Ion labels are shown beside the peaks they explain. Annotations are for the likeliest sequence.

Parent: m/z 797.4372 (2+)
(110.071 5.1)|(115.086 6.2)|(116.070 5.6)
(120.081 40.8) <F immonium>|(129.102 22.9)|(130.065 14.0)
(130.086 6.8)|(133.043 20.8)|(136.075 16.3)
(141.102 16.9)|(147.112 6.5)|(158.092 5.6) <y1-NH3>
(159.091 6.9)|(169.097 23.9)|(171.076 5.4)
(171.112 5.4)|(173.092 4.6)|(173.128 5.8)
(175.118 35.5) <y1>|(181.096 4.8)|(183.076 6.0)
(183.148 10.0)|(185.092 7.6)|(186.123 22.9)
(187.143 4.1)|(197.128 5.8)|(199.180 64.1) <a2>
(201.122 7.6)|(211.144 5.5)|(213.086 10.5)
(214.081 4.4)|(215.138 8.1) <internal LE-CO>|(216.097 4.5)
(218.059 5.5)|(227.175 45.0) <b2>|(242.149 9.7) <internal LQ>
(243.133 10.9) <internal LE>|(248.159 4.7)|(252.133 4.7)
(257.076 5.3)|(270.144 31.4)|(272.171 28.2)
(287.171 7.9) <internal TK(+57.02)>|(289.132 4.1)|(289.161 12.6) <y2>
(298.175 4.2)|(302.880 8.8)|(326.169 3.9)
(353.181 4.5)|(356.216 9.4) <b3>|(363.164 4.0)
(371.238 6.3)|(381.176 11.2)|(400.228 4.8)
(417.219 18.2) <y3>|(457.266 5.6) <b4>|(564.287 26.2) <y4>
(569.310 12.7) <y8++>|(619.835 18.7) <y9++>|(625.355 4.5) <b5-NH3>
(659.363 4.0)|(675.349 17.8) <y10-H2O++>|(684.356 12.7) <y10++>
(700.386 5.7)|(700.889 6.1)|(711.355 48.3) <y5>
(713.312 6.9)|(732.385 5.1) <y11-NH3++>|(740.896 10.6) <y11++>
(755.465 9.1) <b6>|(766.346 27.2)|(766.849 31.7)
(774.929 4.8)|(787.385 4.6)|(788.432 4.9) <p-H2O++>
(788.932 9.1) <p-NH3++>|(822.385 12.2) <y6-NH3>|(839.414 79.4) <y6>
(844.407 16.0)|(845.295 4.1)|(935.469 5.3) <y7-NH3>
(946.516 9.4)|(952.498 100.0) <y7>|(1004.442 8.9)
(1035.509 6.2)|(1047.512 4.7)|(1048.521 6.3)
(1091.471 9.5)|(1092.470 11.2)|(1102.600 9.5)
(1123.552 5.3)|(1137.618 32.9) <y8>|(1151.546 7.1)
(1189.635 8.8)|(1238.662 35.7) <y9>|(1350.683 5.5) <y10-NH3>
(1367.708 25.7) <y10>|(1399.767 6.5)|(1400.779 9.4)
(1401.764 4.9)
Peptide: LLETK(+57.02)LQFFQNR (90%)
PTMs: carbamidomethylation on K5
Precursor mass error: -4.8 ppm
Measured neutral mass: 1592.860 Da

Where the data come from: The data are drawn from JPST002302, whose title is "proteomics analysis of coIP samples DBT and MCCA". Source organism: Mus musculus. Sample conditions: treatment: anti-MCCA antibody pull-down. enzyme=trypsin. The mass spectrometer used was Q Exactive, with HCD as the fragmentation method.